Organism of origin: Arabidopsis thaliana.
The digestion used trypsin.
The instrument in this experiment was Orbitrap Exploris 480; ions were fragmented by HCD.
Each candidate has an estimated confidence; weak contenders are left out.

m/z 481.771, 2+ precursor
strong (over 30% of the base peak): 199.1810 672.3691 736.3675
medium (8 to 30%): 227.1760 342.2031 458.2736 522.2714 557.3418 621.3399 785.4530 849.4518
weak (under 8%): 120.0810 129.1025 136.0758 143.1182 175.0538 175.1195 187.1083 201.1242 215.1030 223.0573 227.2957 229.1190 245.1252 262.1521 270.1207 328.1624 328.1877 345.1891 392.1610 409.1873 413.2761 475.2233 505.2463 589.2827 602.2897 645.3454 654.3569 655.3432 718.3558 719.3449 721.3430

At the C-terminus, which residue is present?
It is arginine (R).

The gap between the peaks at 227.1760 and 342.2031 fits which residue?
The spacing of 115.0271 matches aspartate (D), whose residue mass is 115.0269.

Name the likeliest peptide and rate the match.
IIDVLM[Oxidation]SR (prob. 0.99)

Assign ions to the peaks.
- 175.1195: y1
- 187.1083: int(DV-CO)
- 199.1810: a2
- 201.1242: int(ID-CO)
- 215.1030: int(DV)
- 227.1760: b2
- 229.1190: int(ID)
- 245.1252: y2-NH3
- 262.1521: y2
- 328.1877: int(IDV)
- 342.2031: b3
- 345.1891: y3-CH4SO
- 392.1610: y3-NH3
- 409.1873: y3
- 458.2736: y4-CH4SO
- 475.2233: int(DVLM[Oxidation])
- 505.2463: y4-NH3
- 522.2714: y4
- 557.3418: y5-CH4SO
- 621.3399: y5
- 672.3691: y6-CH4SO
- 718.3558: y6-H2O
- 719.3449: y6-NH3
- 736.3675: y6
- 785.4530: y7-CH4SO
- 849.4518: y7